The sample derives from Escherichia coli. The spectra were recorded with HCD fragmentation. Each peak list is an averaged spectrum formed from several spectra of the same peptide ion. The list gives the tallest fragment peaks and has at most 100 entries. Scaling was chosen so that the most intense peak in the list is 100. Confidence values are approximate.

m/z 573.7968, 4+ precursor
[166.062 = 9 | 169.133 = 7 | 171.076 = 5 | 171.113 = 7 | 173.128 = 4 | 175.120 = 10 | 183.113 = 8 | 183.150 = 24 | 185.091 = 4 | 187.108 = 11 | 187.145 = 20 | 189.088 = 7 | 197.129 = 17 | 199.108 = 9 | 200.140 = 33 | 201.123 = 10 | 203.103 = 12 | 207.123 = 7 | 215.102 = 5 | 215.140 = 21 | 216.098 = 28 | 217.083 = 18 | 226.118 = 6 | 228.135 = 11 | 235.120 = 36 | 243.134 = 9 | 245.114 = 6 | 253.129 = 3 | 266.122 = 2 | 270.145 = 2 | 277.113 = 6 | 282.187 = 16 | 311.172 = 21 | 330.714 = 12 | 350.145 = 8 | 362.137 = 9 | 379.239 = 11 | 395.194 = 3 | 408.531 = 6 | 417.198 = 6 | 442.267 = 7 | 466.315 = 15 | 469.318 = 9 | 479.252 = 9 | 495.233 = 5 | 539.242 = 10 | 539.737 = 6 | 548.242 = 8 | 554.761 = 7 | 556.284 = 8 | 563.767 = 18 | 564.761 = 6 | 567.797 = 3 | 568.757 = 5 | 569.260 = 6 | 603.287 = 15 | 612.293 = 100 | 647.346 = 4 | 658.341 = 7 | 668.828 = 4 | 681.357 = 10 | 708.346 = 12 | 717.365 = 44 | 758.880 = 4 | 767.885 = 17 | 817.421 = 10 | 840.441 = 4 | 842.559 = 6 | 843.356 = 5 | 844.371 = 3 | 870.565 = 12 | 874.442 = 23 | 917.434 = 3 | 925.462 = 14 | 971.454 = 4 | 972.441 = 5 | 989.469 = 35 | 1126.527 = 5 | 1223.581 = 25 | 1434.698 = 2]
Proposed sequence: ITNITDVTPIPHN[+162.0528]GC[+57.0215]RPPK, probability 90%
Modifications: a hexose on N13 and carbamidomethylation on C15; Formula: C98H162N28O33S; Theoretical neutral mass: 2291.1580 Da; Protein: Small ribosomal subunit protein uS11 (rpsK, P0A7R9); Location: 107-125; Species: Escherichia coli
Interpreted peaks: {"y3²⁺": 171.113, "b2": 215.140, "b4": 442.267, "b6": 658.341, "y15-NH3²⁺": 917.434, "b2-H2O": 197.129, "b3-H2O": 311.172, "b8-H2O": 840.441, "a2": 187.145}